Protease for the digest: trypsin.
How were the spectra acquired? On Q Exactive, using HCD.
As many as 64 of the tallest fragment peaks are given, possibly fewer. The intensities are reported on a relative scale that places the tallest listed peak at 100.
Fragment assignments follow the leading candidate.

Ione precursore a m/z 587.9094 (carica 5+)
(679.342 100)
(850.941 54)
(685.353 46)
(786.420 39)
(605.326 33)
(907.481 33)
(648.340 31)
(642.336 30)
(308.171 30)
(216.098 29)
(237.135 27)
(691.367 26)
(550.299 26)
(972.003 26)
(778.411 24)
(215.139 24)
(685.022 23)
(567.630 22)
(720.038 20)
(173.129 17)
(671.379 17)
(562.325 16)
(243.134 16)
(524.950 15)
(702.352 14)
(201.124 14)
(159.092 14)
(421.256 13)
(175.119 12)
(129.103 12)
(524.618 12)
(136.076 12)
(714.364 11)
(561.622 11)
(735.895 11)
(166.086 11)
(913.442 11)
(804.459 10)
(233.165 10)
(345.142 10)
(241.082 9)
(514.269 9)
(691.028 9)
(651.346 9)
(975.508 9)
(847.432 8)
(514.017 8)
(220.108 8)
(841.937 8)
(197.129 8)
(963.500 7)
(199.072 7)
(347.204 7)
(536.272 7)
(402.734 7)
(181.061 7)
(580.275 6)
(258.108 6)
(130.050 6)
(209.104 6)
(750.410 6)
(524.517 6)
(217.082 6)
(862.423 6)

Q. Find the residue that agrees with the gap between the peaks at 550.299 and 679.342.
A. Gap: 129.043 | Match: glutamine (Q) with deamidation | Residue mass: 129.043

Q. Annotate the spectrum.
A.
- y1 +R, 175.119
- y3 +AT, 347.204
- y7, 804.459
- y7++, 402.734
- y11++, 671.379
- y12++ +Q[Deamidated], 735.895
- y13++ +T, 786.420
- y13+++, 524.618
- y14++ +E, 850.941
- y14+++, 567.630
- y15++ +L, 907.481
- y15+++, 605.326
- y16++ +E, 972.003
- y16+++, 648.340
- y17+++ +Q, 691.028
- y18+++ +S, 720.038
- b2 +VH, 237.135
- b3 +A, 308.171
- b4 +L, 421.256
- b5 +E, 550.299
- b6 +Q[Deamidated], 679.342
- b7 +V, 778.411
- y14-H2O++, 841.937
- y16-NH3++, 963.500
- b8-H2O, 847.432
- a6, 651.346
- a7, 750.410
- int ES-H2O, 199.072
- int HA, 209.104
- int LE-CO, 215.139
- int SQ, 216.098
- int ES, 217.082
- int LE, 243.134
- int QE, 258.108
- int SQE, 345.142
- y13+++ isotope, 524.950

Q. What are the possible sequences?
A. VHALEQ[Deamidated]VSQELETQ[Deamidated]LRMHLESKATR
Est. probability: 90%
Runners-up: VHALEQVSQELETQ[Deamidated]LRMHLESKATR via the M+1 peak [5%]
The 1 Da shift has two readings: isotope or deamidation.

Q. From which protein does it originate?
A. Phakinin (BFSP2, Q13515), residues 122 to 146.